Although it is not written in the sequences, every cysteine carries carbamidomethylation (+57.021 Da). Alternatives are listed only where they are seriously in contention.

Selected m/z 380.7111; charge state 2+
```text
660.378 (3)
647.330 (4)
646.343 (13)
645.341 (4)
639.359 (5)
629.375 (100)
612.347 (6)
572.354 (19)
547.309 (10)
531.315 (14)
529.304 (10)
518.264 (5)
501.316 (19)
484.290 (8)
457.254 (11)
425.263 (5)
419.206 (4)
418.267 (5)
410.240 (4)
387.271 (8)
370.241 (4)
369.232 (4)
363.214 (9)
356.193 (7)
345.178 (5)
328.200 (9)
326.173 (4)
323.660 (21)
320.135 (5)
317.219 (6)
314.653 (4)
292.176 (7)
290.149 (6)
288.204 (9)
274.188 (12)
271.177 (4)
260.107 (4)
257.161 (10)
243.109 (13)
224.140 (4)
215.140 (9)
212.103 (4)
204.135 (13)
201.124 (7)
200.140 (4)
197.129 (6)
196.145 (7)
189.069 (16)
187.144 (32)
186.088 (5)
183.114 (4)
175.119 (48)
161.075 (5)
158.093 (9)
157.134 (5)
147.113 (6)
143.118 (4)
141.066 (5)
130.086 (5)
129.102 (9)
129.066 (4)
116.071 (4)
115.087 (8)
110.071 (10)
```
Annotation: 175.119 y1 +R, 274.188 y2 +V, 387.271 y3 +I, 501.316 y4 +N, 572.354 y5 +A, 629.375 y6 +G, 189.069 b2 +MG, 260.107 b3 +A, 158.093 y1-NH3, 257.161 y2-NH3, 484.290 y4-NH3, 612.347 y6-NH3, 161.075 a2, 129.066 internal-GA, 186.088 internal-AN, 243.109 internal-GAN, 356.193 internal-GANI
Leading candidate: MGANIVR
Match probability: 0.99
Calculated mass: 759.4061 Da | Explained intensity: 46% | Source protein: Probable 6-phosphogluconate dehydrogenase,decarboxylating Gnd2 (gnd2, O06574) | Organism: Mycobacterium tuberculosis | Neutral mass: 759.408 Da | Residues the ladder does not order: none

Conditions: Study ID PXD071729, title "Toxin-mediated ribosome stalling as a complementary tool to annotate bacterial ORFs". Sample species: Mycobacterium tuberculosis H37Rv. Peptides were generated by digestion with trypsin. The instrument used was Orbitrap Eclipse.